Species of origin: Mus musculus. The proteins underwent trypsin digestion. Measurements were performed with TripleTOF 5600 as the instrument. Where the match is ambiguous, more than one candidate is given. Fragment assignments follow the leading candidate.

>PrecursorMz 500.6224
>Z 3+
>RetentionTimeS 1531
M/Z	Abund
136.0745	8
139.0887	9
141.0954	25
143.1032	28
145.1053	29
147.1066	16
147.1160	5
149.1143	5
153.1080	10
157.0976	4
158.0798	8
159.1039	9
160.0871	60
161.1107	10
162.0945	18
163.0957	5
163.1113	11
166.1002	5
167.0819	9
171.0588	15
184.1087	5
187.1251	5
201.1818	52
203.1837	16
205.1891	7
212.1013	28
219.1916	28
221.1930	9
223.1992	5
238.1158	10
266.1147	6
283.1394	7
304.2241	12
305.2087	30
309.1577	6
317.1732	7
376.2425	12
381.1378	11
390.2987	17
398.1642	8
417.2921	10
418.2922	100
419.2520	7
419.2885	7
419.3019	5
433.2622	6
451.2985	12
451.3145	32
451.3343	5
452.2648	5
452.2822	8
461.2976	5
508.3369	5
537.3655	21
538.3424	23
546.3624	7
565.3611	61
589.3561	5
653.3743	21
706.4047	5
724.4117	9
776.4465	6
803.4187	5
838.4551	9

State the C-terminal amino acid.
Lysine, written K.

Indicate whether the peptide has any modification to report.
Yes (an iTRAQ 8-plex tag on the N-terminus and an iTRAQ 8-plex tag on K8).

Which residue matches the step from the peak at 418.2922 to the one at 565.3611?
Gap of 147.0689 observed, consistent with residue mass 147.0684 for phenylalanine (F).

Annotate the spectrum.
y1 +K[+304.2054]: 451.3145
y2 +S: 538.3424
y3 +D: 653.3743
y4 +A: 724.4117
y5 +N: 838.4551
b1 +[+304.2054]-L: 418.2922
b2 +F: 565.3611
b4 +PN: 776.4465
y4-H2O: 706.4047
a1: 390.2987
a2: 537.3655
internal-PNA: 283.1394
internal-PNAD: 398.1642
cleaved tag: 305.2087

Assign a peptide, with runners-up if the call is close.
[+304.2054]-LFPNADSK[+304.2054] [0.99]

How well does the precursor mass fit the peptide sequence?
Theoretical m/z = 500.6274, thus error = -10.1 ppm.

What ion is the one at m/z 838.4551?
m/z 838.4551 is y5: the last 5 residues (NADSK), charge 1+.

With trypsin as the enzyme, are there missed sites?
Missed sites: 0.

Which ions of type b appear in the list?
b1, b2 and b4.